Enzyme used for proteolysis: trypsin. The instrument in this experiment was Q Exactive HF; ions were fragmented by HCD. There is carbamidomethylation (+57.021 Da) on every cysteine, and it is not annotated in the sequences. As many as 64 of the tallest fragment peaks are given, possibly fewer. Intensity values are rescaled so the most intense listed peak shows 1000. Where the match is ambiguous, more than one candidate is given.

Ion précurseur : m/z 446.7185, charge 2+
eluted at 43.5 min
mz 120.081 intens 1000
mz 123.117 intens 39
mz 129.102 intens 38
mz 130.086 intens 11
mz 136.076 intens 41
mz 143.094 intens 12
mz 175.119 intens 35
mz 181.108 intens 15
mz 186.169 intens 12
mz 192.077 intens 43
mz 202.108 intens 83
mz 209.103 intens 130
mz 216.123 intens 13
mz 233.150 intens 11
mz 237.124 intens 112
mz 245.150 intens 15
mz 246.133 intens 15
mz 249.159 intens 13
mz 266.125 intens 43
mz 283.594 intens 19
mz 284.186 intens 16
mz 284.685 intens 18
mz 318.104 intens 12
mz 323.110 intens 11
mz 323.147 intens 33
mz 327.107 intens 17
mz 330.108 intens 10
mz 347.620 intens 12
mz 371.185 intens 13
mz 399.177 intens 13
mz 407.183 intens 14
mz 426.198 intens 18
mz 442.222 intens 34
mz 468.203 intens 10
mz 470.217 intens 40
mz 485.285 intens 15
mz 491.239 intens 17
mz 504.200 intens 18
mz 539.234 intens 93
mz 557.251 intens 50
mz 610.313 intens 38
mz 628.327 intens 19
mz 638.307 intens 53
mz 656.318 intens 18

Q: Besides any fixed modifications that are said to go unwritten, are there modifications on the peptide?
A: Modifications to report: none.

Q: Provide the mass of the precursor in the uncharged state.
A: 891.422 Da; that is (m/z − 1.00728) times 2.

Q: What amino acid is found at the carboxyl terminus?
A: That is alanine (A).

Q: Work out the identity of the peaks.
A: 237.12: y2 | 209.10: b2 | 266.13: b3 | 323.15: b4 | 470.22: b5 | 557.25: b6 | 656.32: b7 | 539.23: b6-H2O | 638.31: b7-H2O | 181.11: a2 | 442.22: a5 | 628.33: a7 | 399.18: int HGGF | 120.08: imm. F

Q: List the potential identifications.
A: AHGGFSVFA
P(correct): 99%